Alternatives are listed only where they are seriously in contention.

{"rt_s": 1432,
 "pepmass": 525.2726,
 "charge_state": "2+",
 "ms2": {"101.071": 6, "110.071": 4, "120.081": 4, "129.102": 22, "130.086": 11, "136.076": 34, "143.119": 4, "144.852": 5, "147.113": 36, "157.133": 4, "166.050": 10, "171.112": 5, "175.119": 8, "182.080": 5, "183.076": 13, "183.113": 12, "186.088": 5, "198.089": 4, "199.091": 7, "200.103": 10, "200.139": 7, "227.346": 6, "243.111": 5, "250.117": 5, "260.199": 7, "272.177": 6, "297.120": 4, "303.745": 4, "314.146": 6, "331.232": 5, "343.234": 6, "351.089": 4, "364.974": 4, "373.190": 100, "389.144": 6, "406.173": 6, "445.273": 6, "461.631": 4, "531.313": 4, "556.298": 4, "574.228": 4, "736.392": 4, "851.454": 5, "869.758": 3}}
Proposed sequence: AQNYQNALK
Reliability: near certain, 99%
PTMs: none
Chemical formula: C45H72N14O15
Calculated monoisotopic mass: 1048.5302 Da
Precursor mass error: +0.5 ppm
Intensity explained: 41%
Organism: Drosophila melanogaster
Residues the ladder does not order: A1-Q2, Y4-Q5
Explained peaks: 101.071 = imm Q, 129.102 = y1-H2O, 130.086 = y1-NH3, 136.076 = imm Y, 147.113 = y1, 183.076 = b2-NH3, 200.103 = b2, 260.199 = y2, 297.120 = b3-NH3, 314.146 = b3, 331.232 = y3, 406.173 = int(QNY), 445.273 = y4, 556.298 = y5-NH3, 736.392 = y6

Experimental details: Sample origin: Drosophila melanogaster. Sample conditions: extract: affinity pull-down. Digested with trypsin. Spectra were acquired by HCD fragmentation; the instrument was Q Exactive.